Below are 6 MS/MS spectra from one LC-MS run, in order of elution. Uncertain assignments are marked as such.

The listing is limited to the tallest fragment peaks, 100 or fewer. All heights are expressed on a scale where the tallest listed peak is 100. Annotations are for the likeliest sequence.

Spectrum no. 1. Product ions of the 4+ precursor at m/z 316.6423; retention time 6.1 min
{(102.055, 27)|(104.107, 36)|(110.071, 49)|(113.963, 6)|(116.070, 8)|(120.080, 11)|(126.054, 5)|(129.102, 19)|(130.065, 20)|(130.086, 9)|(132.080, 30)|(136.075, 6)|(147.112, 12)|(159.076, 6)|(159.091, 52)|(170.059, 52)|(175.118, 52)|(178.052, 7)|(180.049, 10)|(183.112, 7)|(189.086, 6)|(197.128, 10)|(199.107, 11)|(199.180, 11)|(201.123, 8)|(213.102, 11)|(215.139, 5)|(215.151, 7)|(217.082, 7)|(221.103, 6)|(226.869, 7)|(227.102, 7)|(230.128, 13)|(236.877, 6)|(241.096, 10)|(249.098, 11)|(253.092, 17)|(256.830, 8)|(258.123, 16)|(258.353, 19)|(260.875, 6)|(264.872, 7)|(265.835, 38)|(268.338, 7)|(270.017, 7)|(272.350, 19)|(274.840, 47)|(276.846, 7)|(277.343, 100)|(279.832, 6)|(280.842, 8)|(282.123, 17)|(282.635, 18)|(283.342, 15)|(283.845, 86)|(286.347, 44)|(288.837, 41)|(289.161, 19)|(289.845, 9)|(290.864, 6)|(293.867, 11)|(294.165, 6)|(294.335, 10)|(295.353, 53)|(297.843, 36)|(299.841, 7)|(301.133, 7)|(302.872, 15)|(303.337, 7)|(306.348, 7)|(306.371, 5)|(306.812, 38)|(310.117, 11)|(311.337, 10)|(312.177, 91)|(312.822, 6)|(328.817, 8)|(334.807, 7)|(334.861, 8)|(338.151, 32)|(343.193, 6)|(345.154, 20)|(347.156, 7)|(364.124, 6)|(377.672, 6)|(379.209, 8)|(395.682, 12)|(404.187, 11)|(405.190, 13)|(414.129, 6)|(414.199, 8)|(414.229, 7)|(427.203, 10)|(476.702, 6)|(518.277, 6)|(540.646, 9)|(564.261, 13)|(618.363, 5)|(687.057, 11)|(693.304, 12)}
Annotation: 102.055 immonium E | 110.071 immonium H | 159.091 immonium W | 175.118 y(1) | 230.128 a(2) | 258.123 b(2) | 282.635 y(4)(2+) | 294.165 y(2)-18 | 312.177 y(2) | 338.151 y(5)-18(2+) | 345.154 b(3) | 347.156 y(5)(2+) | 395.682 y(6)(2+) | 427.203 y(3) | 564.261 y(4) | 693.304 y(5)
Potential peptides:
  WASEPEHDHR 0.99
Protein: Cytochrome c1, heme protein, mitochondrial (Cyc1, Q9D0M3)
Location: 276-285

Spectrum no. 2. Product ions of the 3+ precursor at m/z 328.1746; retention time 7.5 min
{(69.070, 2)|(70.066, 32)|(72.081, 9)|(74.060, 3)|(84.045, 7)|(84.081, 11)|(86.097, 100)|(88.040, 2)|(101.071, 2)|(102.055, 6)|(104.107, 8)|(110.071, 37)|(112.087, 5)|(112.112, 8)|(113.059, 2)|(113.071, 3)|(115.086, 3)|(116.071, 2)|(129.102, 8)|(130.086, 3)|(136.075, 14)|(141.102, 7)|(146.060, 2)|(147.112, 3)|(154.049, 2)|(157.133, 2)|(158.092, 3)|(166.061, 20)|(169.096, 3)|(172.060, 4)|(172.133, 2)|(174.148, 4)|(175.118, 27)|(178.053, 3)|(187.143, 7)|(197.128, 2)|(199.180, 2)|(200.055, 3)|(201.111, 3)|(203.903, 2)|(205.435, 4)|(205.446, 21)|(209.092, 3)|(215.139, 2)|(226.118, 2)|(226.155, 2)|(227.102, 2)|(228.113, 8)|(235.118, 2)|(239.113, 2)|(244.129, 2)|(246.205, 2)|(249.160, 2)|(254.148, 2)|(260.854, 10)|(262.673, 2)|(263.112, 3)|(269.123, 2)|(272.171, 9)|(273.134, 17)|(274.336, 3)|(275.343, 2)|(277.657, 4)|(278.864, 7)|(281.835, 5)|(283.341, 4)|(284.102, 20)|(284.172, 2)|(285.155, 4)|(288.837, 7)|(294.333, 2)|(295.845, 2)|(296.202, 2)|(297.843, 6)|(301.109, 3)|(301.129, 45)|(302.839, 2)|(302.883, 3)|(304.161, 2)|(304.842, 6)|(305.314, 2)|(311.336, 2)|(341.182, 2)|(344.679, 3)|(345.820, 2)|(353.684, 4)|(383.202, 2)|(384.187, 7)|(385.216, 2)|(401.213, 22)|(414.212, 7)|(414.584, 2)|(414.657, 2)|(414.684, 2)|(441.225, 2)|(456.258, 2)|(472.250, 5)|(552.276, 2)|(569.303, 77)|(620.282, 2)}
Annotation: 70.066 immonium P | 84.045 immonium E-18 | 86.097 immonium L/I | 102.055 immonium E | 110.071 immonium H | 112.087 immonium R-17 | 136.075 immonium Y | 141.102 PA-28 internal | 158.092 y(1)-17 | 169.096 PA internal | 175.118 y(1) | 201.111 y(3)(2+) | 209.092 PE-18 internal | 227.102 PE internal | 228.113 y(4)-17(2+) | 235.118 HP internal | 249.160 a(2) | 273.134 YH-28 internal | 285.155 y(5)(2+) | 301.129 YH internal | 304.161 y(2) | 344.679 y(6)-18(2+) | 353.684 y(6)(2+) | 383.202 y(3)-18 | 384.187 y(3)-17 | 401.213 y(3) | 414.212 b(3) | 472.250 y(4) | 552.276 y(5)-17 | 569.303 y(5)
Potential peptides:
  LYHPAPER 0.99
Protein: UPF0598 protein C8orf82 homolog (Q8VE95)
Location: 156-163

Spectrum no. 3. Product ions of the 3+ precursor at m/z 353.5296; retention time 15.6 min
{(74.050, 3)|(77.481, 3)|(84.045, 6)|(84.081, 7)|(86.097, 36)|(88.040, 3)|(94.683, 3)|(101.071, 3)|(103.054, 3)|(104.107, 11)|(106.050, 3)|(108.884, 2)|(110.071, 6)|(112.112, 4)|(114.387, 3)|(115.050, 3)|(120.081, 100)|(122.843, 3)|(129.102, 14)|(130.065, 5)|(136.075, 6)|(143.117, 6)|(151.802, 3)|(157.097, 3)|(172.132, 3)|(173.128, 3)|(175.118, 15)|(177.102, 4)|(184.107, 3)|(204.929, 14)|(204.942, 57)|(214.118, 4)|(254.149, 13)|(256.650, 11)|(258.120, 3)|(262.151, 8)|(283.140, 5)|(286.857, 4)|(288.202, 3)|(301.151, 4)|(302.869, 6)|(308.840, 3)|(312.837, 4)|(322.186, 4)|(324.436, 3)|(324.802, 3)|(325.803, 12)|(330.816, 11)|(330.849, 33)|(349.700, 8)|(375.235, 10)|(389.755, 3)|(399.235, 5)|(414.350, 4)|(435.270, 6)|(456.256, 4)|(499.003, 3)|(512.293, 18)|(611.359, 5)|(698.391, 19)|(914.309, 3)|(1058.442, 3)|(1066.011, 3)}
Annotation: 86.097 immonium L/I | 110.071 immonium H | 115.050 GG internal | 120.081 immonium F | 129.102 GV-28 internal | 157.097 GV internal | 175.118 y(1) | 177.102 a(2) | 214.118 GGV internal | 256.650 y(4)(2+) | 262.151 y(2) | 301.151 GGVS internal | 349.700 y(6)(2+) | 375.235 y(3) | 399.235 y(7)(2+) | 456.256 y(9)(2+) | 512.293 y(4) | 611.359 y(5) | 698.391 y(6)
Potential peptides:
  FGGVSVHLSR 0.99
Protein: Nucleoside diphosphate-linked moiety X motif 6 (Nudt6, Q8CH40)
Location: 50-59

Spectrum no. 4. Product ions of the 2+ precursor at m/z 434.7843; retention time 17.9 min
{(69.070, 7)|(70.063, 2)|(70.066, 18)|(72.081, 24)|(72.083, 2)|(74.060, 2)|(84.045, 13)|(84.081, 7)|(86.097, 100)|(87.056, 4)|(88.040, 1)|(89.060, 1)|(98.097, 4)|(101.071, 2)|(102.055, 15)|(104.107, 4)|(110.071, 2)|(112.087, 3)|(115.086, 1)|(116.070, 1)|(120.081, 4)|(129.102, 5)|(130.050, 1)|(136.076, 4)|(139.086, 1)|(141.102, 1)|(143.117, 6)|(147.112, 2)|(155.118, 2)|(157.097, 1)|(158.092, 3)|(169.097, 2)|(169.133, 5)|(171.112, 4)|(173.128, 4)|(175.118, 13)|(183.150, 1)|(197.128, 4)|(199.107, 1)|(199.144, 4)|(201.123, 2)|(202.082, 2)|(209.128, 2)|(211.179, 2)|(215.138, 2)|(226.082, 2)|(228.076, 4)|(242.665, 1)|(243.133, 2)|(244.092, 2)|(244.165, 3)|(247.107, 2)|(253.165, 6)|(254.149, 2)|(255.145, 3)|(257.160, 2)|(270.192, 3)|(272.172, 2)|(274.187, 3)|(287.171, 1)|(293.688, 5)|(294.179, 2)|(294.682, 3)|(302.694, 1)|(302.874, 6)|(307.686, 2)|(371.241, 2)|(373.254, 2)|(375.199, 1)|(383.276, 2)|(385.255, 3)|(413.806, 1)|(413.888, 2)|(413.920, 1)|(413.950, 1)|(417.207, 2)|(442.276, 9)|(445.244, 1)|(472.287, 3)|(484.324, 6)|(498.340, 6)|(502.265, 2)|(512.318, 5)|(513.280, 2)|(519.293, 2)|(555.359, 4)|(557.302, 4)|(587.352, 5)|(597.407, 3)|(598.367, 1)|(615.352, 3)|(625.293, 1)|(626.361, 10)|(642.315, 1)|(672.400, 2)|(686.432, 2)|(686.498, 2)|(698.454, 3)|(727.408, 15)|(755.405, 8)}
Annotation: 70.066 immonium P | 72.081 immonium V | 74.060 a(1) | 86.097 immonium L/I | 112.087 immonium R-17 | 158.092 y(1)-17 | 175.118 y(1) | 197.128 b(2)-18 | 215.138 b(2) | 255.145 y(2)-17 | 272.172 y(2) | 442.276 y(4) | 555.359 y(5)
Potential peptides:
  TIVILGPR 0.30
  TLVILGPR 0.30
Leucine and isoleucine cannot be told apart here.

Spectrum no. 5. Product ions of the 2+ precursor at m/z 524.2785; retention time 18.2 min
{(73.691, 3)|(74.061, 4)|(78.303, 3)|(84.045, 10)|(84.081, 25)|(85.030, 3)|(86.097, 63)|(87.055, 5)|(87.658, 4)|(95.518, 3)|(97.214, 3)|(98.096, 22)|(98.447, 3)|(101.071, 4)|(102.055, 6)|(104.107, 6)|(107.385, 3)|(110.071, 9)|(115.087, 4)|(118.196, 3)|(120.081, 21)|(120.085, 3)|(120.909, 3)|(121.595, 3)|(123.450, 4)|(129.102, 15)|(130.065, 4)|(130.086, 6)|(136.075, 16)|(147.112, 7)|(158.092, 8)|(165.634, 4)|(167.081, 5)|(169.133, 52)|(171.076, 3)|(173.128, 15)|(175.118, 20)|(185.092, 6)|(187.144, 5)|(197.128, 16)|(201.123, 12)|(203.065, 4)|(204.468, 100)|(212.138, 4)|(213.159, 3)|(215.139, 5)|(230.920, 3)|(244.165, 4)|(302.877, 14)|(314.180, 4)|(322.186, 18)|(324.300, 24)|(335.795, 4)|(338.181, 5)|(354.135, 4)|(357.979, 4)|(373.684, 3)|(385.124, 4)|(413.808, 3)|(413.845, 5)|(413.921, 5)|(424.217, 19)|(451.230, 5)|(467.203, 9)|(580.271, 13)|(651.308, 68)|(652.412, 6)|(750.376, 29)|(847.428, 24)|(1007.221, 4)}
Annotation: 84.045 immonium E-18 | 86.097 immonium L/I | 102.055 immonium E | 120.081 immonium F | 158.092 y(1)-17 | 173.128 a(2) | 175.118 y(1) | 201.123 b(2) | 322.186 y(2) | 424.217 y(7)(2+) | 451.230 y(3) | 580.271 y(4) | 651.308 y(5) | 750.376 y(6) | 847.428 y(7)
Potential peptides:
  LSPVAEEFR 0.98
Protein: Apolipoprotein A-I (Apoa1, Q00623)
Location: 164-172

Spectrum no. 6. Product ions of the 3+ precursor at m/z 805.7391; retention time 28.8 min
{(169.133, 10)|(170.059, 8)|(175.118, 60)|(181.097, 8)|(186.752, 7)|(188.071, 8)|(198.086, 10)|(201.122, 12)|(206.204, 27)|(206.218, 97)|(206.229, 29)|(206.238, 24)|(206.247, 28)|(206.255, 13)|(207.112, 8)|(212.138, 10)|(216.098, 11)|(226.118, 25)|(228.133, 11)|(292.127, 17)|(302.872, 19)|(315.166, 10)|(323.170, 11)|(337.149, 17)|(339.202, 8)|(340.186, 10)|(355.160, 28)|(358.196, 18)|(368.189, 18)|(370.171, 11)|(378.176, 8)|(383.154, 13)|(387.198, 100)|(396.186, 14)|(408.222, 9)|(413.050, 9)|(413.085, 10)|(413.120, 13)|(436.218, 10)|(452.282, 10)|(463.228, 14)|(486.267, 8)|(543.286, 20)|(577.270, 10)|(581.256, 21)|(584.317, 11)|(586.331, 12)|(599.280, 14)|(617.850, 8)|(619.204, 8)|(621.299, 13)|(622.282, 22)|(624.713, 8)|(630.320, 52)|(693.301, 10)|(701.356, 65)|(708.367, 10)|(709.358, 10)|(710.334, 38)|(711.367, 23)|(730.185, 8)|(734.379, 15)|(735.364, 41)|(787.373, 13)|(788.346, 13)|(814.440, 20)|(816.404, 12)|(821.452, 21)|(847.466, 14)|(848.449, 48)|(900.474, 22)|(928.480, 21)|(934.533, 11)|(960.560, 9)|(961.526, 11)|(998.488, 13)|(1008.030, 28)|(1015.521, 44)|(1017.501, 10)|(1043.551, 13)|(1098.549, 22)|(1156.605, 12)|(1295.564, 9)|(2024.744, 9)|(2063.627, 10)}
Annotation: -
Potential peptides: unidentified

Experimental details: This one is from Mus musculus. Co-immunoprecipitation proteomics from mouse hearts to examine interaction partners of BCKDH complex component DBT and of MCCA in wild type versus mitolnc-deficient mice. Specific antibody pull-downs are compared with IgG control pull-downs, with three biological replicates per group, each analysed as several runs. Sample conditions: treatment: anti-MCCA antibody pull-down. Peptides were produced with trypsin as the protease. The spectra come from Q Exactive, and fragmentation was by HCD.